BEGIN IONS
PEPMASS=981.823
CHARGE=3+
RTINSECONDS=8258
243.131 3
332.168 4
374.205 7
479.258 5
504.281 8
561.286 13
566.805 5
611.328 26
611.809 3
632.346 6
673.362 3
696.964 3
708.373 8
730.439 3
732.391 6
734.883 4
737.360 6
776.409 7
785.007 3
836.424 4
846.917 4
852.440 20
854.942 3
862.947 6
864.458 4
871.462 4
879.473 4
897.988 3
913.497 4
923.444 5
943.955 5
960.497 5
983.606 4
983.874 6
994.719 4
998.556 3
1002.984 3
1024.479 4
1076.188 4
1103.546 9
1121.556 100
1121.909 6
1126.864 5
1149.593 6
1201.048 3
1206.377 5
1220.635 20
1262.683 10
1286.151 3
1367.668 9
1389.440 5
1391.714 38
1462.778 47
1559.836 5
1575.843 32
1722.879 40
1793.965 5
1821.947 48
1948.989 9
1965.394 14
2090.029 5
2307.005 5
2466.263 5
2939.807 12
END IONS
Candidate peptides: no confident match

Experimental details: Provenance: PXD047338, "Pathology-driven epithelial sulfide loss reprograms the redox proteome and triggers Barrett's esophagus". Organism of origin: Homo sapiens. Experimental condition: material: esophageal biopsy. The digestion used trypsin. Which instrument? timsTOF Pro 2.